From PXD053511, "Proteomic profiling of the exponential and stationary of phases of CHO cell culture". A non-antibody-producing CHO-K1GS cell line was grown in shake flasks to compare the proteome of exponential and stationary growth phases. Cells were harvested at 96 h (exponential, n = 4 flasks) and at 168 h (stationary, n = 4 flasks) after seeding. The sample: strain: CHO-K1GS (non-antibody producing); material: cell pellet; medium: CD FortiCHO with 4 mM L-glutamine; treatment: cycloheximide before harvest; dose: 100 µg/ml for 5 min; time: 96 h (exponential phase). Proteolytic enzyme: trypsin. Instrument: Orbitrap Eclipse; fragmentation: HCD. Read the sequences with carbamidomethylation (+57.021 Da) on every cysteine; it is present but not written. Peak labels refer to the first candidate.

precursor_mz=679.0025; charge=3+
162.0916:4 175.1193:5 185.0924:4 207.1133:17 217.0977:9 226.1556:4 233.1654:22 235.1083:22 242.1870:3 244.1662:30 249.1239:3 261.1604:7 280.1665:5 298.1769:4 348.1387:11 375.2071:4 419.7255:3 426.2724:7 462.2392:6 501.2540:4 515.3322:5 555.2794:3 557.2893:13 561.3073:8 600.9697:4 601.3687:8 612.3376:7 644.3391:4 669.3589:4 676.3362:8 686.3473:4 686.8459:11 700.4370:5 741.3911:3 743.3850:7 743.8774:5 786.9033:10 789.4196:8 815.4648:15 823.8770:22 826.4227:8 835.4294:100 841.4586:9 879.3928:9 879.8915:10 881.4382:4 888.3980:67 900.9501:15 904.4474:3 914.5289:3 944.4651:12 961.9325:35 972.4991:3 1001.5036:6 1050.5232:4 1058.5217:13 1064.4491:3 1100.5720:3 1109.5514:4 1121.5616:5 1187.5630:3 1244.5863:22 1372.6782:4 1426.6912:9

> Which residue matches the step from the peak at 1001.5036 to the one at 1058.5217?
The residue mass of glycine (G) is 57.0215, which matches the gap of 57.0181.

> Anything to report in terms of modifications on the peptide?
Modifications to report: none.

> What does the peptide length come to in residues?
Peptide length = 19 residues.

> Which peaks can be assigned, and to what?
mz,ion
244.1662,y2+ +PK
375.2071,y3+ +M
462.2392,y4+ +S
561.3073,y5+ +V
676.3362,y6+ +D
789.4196,y7+ +L
904.4474,y8+ +D
1001.5036,y9+ +P
501.2540,y9++
1058.5217,y10+ +G
1187.5630,y11+ +E
1244.5863,y12+ +G
1372.6782,y13+ +K
686.8459,y13++
743.3850,y14++ +L
786.9033,y15++ +S
835.4294,y16++ +P
557.2893,y16+++
900.9501,y17++ +M
600.9697,y17+++
944.4651,y18++ +S
235.1083,b2+ +FS
226.1556,y2-H2O+
826.4227,y16-H2O++
217.0977,b2-H2O+
348.1387,b3-H2O+
207.1133,a2+
185.0924,internal PS
242.1870,internal LK
280.1665,internal PSL-H2O
298.1769,internal PSL
426.2724,internal PSLK
612.3376,internal PSLKGE

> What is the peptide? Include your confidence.
FSMPSLKGEGPDLDVSMPK
Assignment confidence: 99%
Looks chimeric with: LFECDRDQMYYNLLR [z=3] - y1+ 175.1193, b2+ 261.1604, y4+ 515.3322, y6+ 841.4586, y7+ 972.4991, b8+ 1064.4491